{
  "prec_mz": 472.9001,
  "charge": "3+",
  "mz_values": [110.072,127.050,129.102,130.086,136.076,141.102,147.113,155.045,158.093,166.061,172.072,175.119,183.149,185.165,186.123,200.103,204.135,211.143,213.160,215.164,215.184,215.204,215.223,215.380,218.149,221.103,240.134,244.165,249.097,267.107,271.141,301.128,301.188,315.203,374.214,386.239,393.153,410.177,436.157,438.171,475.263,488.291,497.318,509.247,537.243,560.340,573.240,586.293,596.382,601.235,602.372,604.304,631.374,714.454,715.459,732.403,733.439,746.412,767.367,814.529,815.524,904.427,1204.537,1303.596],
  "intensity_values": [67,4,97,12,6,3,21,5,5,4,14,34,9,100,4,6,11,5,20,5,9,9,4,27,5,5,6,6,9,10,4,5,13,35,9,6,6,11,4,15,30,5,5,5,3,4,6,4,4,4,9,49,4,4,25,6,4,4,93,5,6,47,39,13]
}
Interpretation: IVGNEHYETAQR
Confidence: high, 99%
Mods: none
Elemental formula: C60H93N19O21
Theoretical neutral mass: 1415.6793 Da
Residues the ladder does not order: G3-E5, A10-Q11
Labelled peaks: immonium H 110.072; immonium Y 136.076; y1-NH3 158.093; GN internal 172.072; y1 175.119; a2 185.165; AQ internal 200.103; b2 213.160; EH-H2O internal 249.097; EH internal 267.107; VGN internal 271.141; HY internal 301.128; y3 374.214; GNEH internal 438.171; y4 475.263; y5-H2O 586.293; y5 604.304; y6 767.367; y7 904.427; y10 1204.537; y11 1303.596

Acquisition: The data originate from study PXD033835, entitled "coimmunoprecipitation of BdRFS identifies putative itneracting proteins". Derived from Brachypodium distachyon. Sample conditions: material: leaf; health: healthy; extract: co-immunoprecipitation eluate, in-gel trypsin digest. For digestion, trypsin was used. Recorded on Q Exactive HF. The peak lists were processed by MaxQuant, which moves fragments of known charge to their 1+ m/z.